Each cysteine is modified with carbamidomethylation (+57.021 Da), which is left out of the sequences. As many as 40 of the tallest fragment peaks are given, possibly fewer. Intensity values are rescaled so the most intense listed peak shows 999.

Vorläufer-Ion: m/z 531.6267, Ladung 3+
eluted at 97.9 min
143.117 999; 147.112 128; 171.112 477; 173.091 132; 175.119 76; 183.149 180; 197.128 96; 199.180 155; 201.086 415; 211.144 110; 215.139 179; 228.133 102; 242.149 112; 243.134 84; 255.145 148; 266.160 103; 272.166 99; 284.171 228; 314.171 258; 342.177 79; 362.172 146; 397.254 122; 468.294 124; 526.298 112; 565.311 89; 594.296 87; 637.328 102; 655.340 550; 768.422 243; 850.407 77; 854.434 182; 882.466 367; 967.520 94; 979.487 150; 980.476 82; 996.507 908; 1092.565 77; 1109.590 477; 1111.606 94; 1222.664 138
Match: GLAEIINNIEELHK
Est. probability: 0.99
Mods: none; Error: +0.8 ppm; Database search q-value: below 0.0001; From protein: Coiled-coil domain-containing protein 40 (g.30339, A0A1B6F188); Residues the ladder does not order: G1-L2
Interpreted peaks:
  143.117 a2+
  996.507 y8+
  655.340 y5+
  171.112 b2+
  1109.590 y9+
  201.086 int(AE)
  882.466 y7+
  314.171 int(LAE)
  768.422 y6+
  284.171 y2+
  215.139 int(EI-CO)
  979.487 y8-NH3+
  1222.664 y10+
  173.091 int(AE-CO)
  147.112 y1+
  397.254 y3+
  526.298 y4+
  242.149 b3+
  266.160 y2-H2O+
  228.133 int(IN)
  637.328 y5-H2O+
  243.134 int(EI)
  342.177 int(INN)
  1092.565 y9-NH3+

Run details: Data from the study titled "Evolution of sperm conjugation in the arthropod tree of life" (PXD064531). Sample conditions: organism: Cuerna striata; material: spermatostyles (pooled from several males); extract: SDS-PAGE gel slice, in-gel tryptic digest; fraction: gel slice 2. Digestion of the proteins employed trypsin. Mass spectrometer used: Orbitrap Fusion Lumos.